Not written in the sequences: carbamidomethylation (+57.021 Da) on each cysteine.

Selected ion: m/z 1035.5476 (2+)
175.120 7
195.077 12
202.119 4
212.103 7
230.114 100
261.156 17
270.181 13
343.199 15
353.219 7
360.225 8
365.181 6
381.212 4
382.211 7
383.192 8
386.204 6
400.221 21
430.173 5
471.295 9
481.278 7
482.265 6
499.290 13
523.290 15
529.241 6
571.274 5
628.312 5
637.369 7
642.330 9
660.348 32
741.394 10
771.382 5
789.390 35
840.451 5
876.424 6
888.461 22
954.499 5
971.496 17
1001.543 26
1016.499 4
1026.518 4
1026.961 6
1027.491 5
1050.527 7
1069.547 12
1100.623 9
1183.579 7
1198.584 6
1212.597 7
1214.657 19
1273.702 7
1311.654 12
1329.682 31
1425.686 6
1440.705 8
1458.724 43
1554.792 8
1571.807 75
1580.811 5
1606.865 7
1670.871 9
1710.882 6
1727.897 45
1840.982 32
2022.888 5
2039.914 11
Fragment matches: 261.156: y2 +NK, 360.225: y3 +V, 523.290: y4 +Y, 660.348: y5 +H, 789.390: y6 +E, 888.461: y7 +V, 1001.543: y8 +L, 1100.623: y9 +V, 1214.657: y10 +N, 1329.682: y11 +D, 1458.724: y12 +E, 1571.807: y13 +L, 1670.871: y14 +V, 1727.897: y15 +G, 1840.982: y16 +I, 230.114: b2 +TQ, 343.199: b3 +I, 400.221: b4 +G, 499.290: b5 +V, 1069.547: b10, 1710.882: b15, 771.382: y6-H2O, 1440.705: y12-H2O, 1554.792: y13-NH3, 212.103: b2-H2O, 382.211: b4-H2O, 383.192: b4-NH3, 481.278: b5-H2O, 482.265: b5-NH3, 202.119: a2, 471.295: a5, 270.181: int IGV, 430.173: int EHY, 529.241: int VEHY
Candidate: TQIGVLEDNVLVEHYVNK
Conf.: 99%
Mods: none
Molecular formula: C92H148N24O30
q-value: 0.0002
From protein: Ribonuclease E (rne, A0ABY3Z6B9)
Species: Streptomyces rimosus
Measured neutral mass: 2069.081 Da
Residues whose order the peaks leave open: T1-Q2, N17-K18

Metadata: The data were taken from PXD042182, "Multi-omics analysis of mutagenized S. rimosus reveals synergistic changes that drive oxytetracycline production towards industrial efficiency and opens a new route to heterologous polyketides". The sample originates from Streptomyces rimosus subsp. rimosus. Enzyme: trypsin. Instrument used: Q Exactive HF. Charge deconvolution was applied to those fragments whose charge was readable.